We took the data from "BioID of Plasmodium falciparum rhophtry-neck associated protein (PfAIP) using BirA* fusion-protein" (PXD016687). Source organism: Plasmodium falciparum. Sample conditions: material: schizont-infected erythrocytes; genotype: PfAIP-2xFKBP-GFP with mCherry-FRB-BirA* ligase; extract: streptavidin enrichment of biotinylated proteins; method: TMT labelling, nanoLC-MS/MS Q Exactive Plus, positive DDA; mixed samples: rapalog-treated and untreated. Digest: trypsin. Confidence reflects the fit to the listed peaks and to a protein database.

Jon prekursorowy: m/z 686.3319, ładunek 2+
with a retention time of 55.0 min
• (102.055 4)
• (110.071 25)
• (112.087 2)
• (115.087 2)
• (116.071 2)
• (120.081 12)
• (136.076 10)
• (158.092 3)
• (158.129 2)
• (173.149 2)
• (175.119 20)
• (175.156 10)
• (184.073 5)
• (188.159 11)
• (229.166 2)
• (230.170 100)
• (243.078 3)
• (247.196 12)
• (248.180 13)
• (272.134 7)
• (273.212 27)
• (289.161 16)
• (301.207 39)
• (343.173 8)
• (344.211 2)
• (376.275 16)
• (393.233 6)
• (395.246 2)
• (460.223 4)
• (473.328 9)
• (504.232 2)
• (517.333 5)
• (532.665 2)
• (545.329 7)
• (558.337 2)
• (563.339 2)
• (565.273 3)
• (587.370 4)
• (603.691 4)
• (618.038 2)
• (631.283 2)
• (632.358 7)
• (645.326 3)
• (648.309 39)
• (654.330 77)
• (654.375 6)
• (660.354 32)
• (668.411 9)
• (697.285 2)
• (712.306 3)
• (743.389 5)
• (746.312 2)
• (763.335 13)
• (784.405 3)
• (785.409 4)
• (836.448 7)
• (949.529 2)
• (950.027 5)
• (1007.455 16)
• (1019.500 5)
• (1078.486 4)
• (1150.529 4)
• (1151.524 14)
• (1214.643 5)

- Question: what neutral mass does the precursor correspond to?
  From (m/z − 1.00728) × 2 we get 1370.649 Da.

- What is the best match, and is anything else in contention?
  [TMT6plex]-APFDM[Oxidation]FENR - very strong

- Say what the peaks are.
  immonium E = 102.055; immonium R-NH3 = 112.087; immonium F = 120.081; y(1)-NH3+ = 158.092; y(1)+ = 175.119; tag ion = 230.170; y(2)-NH3+ = 272.134; a(1)+ = 273.212; y(2)+ = 289.161; b(1)+ = 301.207; a(3)+ = 517.333; b(3)+ = 545.329; y(4)+ = 565.273; a(4)+ = 632.358; y(5)-CH4SO+ = 648.309; prec-CH4SO++ = 654.330; b(4)+ = 660.354; y(5)+ = 712.306; b(5)-CH4SO+ = 743.389; y(6)-CH4SO+ = 763.335; y(8)-CH4SO+ = 1007.455; b(7)-CH4SO+ = 1019.500